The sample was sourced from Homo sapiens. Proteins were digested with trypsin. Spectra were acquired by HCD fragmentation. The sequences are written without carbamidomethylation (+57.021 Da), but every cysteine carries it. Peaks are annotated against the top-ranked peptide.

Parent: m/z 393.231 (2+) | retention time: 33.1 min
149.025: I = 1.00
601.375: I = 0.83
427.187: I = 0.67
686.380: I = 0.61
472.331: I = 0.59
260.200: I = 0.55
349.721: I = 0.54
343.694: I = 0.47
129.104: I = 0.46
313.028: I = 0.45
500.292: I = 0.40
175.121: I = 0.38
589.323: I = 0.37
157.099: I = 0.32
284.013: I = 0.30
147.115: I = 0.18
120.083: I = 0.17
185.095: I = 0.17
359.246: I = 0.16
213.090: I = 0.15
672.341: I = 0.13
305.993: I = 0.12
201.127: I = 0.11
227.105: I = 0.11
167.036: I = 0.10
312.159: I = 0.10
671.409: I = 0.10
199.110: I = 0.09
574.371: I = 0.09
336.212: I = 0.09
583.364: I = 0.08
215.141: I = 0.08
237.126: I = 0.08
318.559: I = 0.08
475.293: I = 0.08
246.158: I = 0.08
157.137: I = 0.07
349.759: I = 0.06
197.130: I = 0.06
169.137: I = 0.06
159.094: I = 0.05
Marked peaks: 175.121 -> y1, 246.158 -> y2, 359.246 -> y3, 472.331 -> y4, 601.375 -> y5, 349.721 -> y6++, 185.095 -> b2, 583.364 -> y5-H2O, 157.099 -> a2
Best candidate: SPELLAR
Probability correct: 0.90
Modified residues: none | Formula: C34H60N10O11 | Theoretical neutral mass: 784.4443 Da | Precursor neutral mass: 784.447 Da